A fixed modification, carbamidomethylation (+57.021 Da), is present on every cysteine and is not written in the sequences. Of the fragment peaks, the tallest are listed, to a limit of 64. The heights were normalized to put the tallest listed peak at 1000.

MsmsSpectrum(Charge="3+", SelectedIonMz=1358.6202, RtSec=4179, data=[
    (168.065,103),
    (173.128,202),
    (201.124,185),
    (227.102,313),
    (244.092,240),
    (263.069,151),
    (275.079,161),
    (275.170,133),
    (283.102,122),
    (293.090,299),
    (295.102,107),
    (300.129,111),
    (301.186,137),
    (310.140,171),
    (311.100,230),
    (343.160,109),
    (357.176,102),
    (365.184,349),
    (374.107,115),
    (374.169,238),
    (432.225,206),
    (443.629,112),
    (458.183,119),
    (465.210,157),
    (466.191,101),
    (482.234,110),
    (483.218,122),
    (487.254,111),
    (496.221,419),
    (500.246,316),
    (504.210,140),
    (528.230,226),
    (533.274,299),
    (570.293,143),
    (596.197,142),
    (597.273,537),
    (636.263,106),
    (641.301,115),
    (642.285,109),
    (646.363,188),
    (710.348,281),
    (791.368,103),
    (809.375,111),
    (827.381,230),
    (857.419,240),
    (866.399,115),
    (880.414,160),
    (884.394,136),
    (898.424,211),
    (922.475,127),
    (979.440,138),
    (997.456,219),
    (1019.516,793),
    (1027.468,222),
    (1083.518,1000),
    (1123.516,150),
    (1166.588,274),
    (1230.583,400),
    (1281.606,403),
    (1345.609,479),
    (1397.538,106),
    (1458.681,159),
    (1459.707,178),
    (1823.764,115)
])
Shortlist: {"SLGQNPTEAELQDM(+15.99)INEVDADGNGTIDFPEFLTMM(+15.99)AK": "high, 90%"}
Mods: oxidation on M14 and oxidation on M35; Elemental formula: C172H269N43O65S3; Calculated mass: 4072.8228 Da; Precursor error: +3.9 ppm; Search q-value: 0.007; Precursor neutral mass: 4072.839 Da; Order not shown by the fragments: S1-L2, G3-N5, P6-E8, L11-T25, P29-E30, M35-K37
Peak annotations:
mz,ion
1083.518,y9
1019.516,y9-CH4SO
597.273,y5
1345.609,y11
496.221,y4
1281.606,y11-CH4SO
1230.583,y10
365.184,y3
500.246,b5
227.102,internal PE
533.274,y5-CH4SO
710.348,y6
1166.588,y10-CH4SO
244.092,internal QD
857.419,y7
374.169,internal FPE
827.381,b8
528.230,internal PTEAE
1027.468,b10
898.424,b9
432.225,y4-CH4SO
173.128,a2
201.124,b2
880.414,b9-H2O
1458.681,y12
263.069,internal DM(+15.99)
1123.516,b11-NH3
504.210,internal LQDM(+15.99)
301.186,y3-CH4SO
483.218,b5-NH3
458.183,internal NEVD
487.254,internal PEFL
300.129,internal GQN
809.375,b8-H2O
482.234,b5-H2O
343.160,internal NEV
357.176,internal LQD

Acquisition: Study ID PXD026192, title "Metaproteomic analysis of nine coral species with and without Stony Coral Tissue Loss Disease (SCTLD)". Recorded for this sample: organism: Meandrina meandrites; material: coral nubbin (tissue with skeleton). The sample was digested using trypsin. The instrument was Orbitrap Fusion Lumos.